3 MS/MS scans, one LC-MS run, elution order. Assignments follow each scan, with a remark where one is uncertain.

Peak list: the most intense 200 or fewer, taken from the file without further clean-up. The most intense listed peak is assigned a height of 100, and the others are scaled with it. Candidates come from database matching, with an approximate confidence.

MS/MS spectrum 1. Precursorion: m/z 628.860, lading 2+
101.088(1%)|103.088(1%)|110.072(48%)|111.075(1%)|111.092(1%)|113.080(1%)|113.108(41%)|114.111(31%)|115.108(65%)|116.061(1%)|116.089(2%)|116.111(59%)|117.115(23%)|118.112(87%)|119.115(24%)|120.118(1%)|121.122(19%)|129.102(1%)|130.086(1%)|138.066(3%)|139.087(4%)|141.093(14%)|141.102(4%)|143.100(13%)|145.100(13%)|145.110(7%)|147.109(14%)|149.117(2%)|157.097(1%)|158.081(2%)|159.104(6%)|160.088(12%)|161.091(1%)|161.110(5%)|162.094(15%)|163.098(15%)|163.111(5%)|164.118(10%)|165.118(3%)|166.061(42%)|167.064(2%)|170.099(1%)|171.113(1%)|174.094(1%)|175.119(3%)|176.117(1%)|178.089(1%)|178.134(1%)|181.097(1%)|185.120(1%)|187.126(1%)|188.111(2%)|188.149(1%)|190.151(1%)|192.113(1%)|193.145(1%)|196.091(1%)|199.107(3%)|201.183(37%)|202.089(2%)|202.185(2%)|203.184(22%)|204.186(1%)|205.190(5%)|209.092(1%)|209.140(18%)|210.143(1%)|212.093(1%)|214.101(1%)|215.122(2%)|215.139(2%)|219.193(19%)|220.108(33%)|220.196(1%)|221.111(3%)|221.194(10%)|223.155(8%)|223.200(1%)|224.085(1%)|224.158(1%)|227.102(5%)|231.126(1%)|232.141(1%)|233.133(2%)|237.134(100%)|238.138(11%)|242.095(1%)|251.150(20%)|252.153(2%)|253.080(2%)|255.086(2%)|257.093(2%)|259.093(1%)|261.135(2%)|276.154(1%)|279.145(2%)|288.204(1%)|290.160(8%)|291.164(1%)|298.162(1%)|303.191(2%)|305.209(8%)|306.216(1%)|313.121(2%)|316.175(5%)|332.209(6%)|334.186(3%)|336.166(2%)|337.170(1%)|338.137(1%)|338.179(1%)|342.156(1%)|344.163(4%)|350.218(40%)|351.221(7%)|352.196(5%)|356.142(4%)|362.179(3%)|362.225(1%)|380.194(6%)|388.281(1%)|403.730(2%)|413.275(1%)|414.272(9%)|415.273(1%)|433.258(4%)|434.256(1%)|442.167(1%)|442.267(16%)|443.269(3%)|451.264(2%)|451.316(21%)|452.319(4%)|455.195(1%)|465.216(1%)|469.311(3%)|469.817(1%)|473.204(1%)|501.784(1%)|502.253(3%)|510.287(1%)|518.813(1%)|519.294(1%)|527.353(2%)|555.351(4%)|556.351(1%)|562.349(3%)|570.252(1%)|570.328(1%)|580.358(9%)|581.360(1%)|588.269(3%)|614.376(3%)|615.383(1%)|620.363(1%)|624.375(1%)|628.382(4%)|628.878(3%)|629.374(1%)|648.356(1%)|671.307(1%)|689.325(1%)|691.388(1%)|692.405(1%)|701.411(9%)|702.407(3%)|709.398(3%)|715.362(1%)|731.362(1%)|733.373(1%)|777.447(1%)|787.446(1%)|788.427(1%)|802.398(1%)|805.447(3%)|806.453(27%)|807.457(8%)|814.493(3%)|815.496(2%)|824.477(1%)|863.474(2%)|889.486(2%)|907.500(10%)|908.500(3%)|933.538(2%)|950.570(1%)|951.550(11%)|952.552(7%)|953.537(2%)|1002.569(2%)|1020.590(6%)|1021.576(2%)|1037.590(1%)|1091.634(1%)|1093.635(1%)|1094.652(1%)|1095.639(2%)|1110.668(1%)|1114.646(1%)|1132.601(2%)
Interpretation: VHLTPEEK(+304.21) 0.99
Intensity explained: 54% | Cleavages seen: 6 of 7
Ion assignments: 110.072 = H immonium, 111.075 = H immonium+i, 113.108 = tag reporter, 114.111 = tag reporter, 115.108 = tag reporter, 116.111 = tag reporter, 117.115 = tag reporter, 118.112 = tag reporter, 119.115 = tag reporter, 120.118 = tag reporter, 121.122 = tag reporter, 209.140 = a(2), 210.143 = a(2)+i, 237.134 = b(2), 238.138 = b(2)+i, 305.209 = whole tag, 332.209 = b(3)-H2O, 334.186 = internal-HLT-H2O, 350.218 = b(3), 351.221 = b(3)+i, 352.196 = internal-HLT, 356.142 = internal-PEE, 403.730 = y(4)²⁺, 433.258 = b(4)-H2O, 451.264 = b(4), 451.316 = y(1), 452.319 = y(1)+i, 562.349 = y(2)-H2O, 580.358 = y(2), 581.360 = y(2)+i, 691.388 = y(3)-H2O, 709.398 = y(3), 806.453 = y(4), 807.457 = y(4)+i, 889.486 = y(5)-H2O, 907.500 = y(5), 908.500 = y(5)+i, 1002.569 = y(6)-H2O, 1020.590 = y(6)

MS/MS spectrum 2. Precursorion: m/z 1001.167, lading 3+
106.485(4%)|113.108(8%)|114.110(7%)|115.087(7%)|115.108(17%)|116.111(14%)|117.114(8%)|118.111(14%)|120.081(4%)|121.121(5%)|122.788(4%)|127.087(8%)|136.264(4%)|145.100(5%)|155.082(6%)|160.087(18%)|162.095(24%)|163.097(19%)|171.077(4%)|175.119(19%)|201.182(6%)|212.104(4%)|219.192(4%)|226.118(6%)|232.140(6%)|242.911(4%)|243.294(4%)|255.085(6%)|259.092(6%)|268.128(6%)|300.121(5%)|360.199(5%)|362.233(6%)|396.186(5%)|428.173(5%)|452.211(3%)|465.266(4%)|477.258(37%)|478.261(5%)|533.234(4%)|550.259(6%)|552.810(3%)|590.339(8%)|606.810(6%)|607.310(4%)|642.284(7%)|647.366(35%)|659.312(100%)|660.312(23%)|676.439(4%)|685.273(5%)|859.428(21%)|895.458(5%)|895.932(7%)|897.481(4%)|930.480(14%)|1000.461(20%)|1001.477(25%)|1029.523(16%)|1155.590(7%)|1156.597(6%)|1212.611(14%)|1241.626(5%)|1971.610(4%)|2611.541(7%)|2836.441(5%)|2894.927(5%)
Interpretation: (+304.21)-GDIGP(+15.99)P(+15.99)GPQGPP(+15.99)GPQGPNGLSIP(+15.99)GEQGR 0.35
Ion assignments: 113.108 = tag reporter, 114.110 = tag reporter, 115.108 = tag reporter, 116.111 = tag reporter, 117.114 = tag reporter, 118.111 = tag reporter, 121.121 = tag reporter, 127.087 = internal-GP-CO, 155.082 = internal-GP, 171.077 = internal-GP(+15.99), 175.119 = y(1), 212.104 = internal-PN, 226.118 = internal-PQ, 232.140 = y(2), 268.128 = internal-P(+15.99)GP, 300.121 = internal-P(+15.99)GE, 360.199 = y(3), 362.233 = b(1), 396.186 = internal-P(+15.99)GPQ, 428.173 = internal-P(+15.99)GEQ, 477.258 = b(2), 478.261 = b(2)+i, 550.259 = internal-P(+15.99)GPQGP, 590.339 = b(3), 642.284 = y(6)-NH3, 647.366 = b(4), 659.312 = y(6), 660.312 = y(6)+i, 859.428 = y(8), 930.480 = b(7), 1029.523 = y(10), 1155.590 = b(9), 1156.597 = b(9)+i, 1212.611 = b(10)

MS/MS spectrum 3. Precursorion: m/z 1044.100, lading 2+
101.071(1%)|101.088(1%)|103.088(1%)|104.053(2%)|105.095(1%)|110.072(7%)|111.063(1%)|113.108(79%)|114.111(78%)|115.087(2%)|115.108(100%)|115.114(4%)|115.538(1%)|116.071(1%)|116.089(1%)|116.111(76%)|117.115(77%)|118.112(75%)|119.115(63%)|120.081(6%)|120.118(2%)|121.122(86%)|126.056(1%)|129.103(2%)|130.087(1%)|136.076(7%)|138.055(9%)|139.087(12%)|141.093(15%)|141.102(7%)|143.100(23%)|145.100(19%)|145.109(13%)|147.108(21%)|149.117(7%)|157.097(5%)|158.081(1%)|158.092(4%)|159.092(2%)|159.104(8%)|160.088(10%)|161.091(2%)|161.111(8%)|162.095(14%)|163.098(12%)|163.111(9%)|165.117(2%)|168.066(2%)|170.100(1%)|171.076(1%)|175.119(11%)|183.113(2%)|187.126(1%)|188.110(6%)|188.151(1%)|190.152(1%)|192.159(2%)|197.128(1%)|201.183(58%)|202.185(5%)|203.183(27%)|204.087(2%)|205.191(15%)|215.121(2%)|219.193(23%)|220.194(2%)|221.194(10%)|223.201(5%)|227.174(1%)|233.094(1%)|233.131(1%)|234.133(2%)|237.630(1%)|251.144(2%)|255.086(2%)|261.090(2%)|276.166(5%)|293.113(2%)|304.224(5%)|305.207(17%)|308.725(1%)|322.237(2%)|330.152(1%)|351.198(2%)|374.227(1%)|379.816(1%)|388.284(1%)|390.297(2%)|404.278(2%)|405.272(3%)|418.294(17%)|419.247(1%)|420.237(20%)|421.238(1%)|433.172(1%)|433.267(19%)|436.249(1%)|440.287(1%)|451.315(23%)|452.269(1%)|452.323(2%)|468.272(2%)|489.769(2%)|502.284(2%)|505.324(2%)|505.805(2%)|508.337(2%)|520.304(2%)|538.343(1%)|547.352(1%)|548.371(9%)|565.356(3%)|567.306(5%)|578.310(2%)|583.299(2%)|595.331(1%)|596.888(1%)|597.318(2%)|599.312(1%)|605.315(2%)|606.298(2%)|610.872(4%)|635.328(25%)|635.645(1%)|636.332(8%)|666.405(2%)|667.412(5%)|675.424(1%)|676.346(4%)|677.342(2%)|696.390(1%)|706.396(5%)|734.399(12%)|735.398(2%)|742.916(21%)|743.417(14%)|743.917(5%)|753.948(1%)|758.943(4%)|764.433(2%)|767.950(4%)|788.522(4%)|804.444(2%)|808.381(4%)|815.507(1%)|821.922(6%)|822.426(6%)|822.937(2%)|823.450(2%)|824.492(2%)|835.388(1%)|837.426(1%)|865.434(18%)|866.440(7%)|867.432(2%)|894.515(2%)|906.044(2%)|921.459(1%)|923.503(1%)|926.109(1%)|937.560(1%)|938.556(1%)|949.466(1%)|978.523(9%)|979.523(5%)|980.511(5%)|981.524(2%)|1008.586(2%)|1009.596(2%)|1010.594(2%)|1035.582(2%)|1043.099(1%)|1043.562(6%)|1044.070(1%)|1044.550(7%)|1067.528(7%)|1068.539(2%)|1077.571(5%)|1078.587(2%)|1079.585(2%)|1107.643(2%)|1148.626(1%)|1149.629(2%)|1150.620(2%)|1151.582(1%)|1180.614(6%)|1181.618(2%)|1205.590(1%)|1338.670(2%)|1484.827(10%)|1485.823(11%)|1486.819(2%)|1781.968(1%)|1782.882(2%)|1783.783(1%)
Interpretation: (+304.21)-QSDVMIVAGTLTNK(+304.21) picked at isotope +2 0.99
Intensity explained: 53% | Cleavages seen: 11 of 13 | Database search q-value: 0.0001
Ion assignments: 101.071 = Q immonium, 104.053 = M immonium, 113.108 = tag reporter, 114.111 = tag reporter, 115.108 = tag reporter, 115.114 = tag reporter, 116.111 = tag reporter, 117.115 = tag reporter, 118.112 = tag reporter, 119.115 = tag reporter, 120.118 = tag reporter, 121.122 = tag reporter, 405.272 = a(1), 433.267 = b(1), 451.315 = y(1), 452.323 = y(1)+i, 502.284 = b(2)-H2O, 520.304 = b(2), 565.356 = y(2), 610.872 = y(9)²⁺, 635.328 = b(3), 636.332 = b(3)+i, 666.405 = y(3), 667.412 = y(3)+i, 706.396 = a(4), 734.399 = b(4), 735.398 = b(4)+i, 865.434 = b(5), 866.440 = b(5)+i, 937.560 = y(6), 938.556 = y(6)+i, 978.523 = b(6), 979.523 = b(6)+i, 1008.586 = y(7), 1009.596 = y(7)+i, 1010.594 = y(7)+2i, 1077.571 = b(7), 1107.643 = y(8), 1148.626 = b(8), 1149.629 = b(8)+i

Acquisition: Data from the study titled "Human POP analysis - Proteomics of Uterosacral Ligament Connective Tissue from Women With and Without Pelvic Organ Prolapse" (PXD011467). In terms of species, the sample is from Homo sapiens. Conditions of this sample: material: uterosacral ligament connective tissue. The protease here was trypsin. For these measurements the instrument was Q Exactive.